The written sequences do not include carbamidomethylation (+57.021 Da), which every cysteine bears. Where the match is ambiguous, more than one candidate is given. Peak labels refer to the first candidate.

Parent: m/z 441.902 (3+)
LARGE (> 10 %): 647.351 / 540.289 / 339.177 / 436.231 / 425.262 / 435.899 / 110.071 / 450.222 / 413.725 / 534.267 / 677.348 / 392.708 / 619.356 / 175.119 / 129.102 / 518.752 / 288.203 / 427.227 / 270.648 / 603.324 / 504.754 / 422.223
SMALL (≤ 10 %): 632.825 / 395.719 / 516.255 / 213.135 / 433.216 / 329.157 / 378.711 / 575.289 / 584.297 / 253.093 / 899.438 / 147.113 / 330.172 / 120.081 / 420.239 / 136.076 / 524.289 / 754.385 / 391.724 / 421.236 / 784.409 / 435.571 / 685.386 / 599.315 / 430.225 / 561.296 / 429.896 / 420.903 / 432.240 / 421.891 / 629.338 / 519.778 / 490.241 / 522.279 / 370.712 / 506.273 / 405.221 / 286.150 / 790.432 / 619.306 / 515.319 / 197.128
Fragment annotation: 175.119 is y1; 288.203 is y2; 425.262 is y3; 213.135 is y3^2; 540.289 is y4; 270.648 is y4^2; 677.348 is y5; 339.177 is y5^2; 790.432 is y6; 395.719 is y6^2; 519.778 is y8^2; 584.297 is y9^2; 286.150 is b2; 433.216 is b3; 534.267 is b4; 647.351 is b5; 784.409 is b6; 392.708 is b6^2; 899.438 is b7; 450.222 is b7^2; 518.752 is b8^2; 575.289 is b9^2; 522.279 is y4-18; 330.172 is y5-18^2; 516.255 is b4-18; 629.338 is b5-18; 405.221 is a3; 506.273 is a4; 619.356 is a5; 435.899 is parent-18^3; 436.231 is parent-17^3; 253.093 is int HD; 110.071 is imm H; 120.081 is imm F
Sequence: REFTLHDHLR
Probability correct: 99%
Close rivals: none in contention
Modifications: none
Elemental formula: C58H90N20O16
Calculated mass: 1322.6844 Da
Precursor neutral mass: 1322.684 Da
Residues the ladder does not order: none

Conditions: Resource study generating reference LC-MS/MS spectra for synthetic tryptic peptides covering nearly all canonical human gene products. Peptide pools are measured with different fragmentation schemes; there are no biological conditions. Experimental condition: run type: standard. Spectra were acquired by HCD fragmentation. These are synthetic peptides, not a digest.